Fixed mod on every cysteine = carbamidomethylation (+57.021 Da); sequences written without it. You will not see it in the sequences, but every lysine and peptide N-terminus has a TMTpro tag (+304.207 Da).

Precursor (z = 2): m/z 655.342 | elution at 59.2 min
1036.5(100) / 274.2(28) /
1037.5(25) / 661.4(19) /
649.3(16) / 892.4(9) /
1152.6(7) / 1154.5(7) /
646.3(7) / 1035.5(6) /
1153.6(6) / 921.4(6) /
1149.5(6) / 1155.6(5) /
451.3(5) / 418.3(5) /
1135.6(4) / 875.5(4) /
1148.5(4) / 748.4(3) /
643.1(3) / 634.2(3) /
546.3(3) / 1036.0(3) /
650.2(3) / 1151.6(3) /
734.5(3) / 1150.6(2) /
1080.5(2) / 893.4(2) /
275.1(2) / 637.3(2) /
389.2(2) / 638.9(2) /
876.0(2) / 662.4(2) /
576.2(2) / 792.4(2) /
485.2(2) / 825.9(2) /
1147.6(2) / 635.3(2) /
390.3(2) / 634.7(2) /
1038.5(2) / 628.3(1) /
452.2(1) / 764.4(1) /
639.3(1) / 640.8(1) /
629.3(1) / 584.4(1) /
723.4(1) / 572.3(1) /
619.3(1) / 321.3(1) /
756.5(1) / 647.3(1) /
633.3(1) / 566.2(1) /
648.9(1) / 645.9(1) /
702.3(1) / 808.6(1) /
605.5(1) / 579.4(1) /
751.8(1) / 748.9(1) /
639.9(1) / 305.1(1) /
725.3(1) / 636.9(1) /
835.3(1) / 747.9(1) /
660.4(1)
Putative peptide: LGADMEDVR (confident)
Modified residues: only the fixed ones
Molecular formula: C48[13C]7H93N13[15N]2O19S
Intensity explained: 64%
Bond coverage: 6 of 8
From protein: Apolipoprotein E (APOE, Q28502)
Peak assignments: 274.2 y2; 389.2 y3; 418.3 b1; 546.3 b3; 646.3 precursor-H2O++; 649.3 y5; 650.2 y5 isotope; 661.4 b4; 662.4 b4 isotope; 892.4 y8; 893.4 y8 isotope; 921.4 b6; 1036.5 b7; 1037.5 b7 isotope; 1135.6 b8

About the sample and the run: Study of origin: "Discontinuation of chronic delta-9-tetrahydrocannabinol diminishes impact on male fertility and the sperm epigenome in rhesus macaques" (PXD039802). Taxon: Macaca mulatta. Sample conditions: run type: fraction series; material: seminal fluid; mixed conditions: pre-THC, moderate THC, heavy THC and post-discontinuation samples plus pooled reference. The protease here was trypsin. The instrument in this experiment was Orbitrap Fusion. Low-resolution MS/MS; allow 0.5 m/z on fragment masses.